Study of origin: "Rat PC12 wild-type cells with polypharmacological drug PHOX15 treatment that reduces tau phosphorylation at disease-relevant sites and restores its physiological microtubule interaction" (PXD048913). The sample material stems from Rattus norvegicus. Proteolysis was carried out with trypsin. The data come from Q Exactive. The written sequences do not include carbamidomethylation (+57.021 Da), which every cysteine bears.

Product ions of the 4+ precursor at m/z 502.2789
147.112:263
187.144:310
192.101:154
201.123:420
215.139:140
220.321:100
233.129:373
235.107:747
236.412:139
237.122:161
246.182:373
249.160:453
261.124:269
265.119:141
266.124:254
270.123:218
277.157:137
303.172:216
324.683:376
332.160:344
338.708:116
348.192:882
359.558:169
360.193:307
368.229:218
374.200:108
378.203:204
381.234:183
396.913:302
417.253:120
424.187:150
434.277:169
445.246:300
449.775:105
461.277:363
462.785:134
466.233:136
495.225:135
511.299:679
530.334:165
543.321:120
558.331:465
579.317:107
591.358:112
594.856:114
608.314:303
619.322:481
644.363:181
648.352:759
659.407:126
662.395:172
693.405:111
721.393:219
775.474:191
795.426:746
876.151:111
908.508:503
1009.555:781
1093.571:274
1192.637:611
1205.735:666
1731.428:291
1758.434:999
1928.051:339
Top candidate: YALLPYLYTLFHGAHVK
Reliability: firm, 99%
Molecular formula: C100H144N22O22; Monoisotopic mass: 2005.0826 Da; Share of listed intensity explained: 42%; Protein: Lysosomal alpha-glucosidase (Gaa, Q6P7A9); Organism: Rattus norvegicus; Observed mass: 2005.086 Da; Stretches of unproven order: Y1-A2, L7-Y8, G13-H15
Assignments: [(147.11, "y1"), (246.18, "y2"), (511.30, "y5"), (648.35, "y6"), (324.68, "y6 2+"), (795.43, "y7"), (908.51, "y8"), (1009.56, "y9"), (235.11, "b2"), (348.19, "b3"), (461.28, "b4"), (558.33, "b5"), (721.39, "b6"), (530.33, "a5"), (266.12, "internal-HGA"), (360.19, "internal-LYT-H2O"), (378.20, "internal-LYT")]